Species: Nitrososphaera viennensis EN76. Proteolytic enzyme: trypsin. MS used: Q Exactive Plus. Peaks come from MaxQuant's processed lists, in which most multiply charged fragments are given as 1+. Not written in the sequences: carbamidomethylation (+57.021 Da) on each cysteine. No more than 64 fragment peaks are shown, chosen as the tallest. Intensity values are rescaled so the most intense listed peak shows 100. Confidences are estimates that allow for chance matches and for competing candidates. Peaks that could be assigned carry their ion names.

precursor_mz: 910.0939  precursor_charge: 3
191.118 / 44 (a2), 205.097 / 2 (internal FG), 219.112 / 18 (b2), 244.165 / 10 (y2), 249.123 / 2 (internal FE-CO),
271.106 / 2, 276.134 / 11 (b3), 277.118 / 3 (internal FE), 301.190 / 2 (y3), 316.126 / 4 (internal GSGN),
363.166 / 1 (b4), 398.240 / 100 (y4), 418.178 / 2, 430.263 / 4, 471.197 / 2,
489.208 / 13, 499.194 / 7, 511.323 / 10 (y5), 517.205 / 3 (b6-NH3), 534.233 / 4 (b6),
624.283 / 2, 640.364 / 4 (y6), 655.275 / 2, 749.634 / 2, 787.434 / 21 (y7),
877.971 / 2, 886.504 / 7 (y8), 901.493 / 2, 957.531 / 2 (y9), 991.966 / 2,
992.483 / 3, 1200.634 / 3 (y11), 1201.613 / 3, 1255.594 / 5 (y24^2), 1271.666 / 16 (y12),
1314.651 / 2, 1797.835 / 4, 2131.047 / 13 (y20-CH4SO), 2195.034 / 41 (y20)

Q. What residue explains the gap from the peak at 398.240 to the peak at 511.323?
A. The spacing of 113.083 matches leucine or isoleucine (L/I), whose residue mass is 113.084.

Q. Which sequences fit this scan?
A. AFGSGNPDEM[+15.9949]ANHLAENAVFEIPGPK
Certainty: secure, 99%

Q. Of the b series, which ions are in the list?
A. b2, b3, b4 and b6.

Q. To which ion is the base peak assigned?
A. The ion y4 accounts for m/z 398.240: the last 4 residues (PGPK), charge 1+.

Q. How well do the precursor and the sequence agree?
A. Computed m/z 910.0939, giving 0.0 ppm error.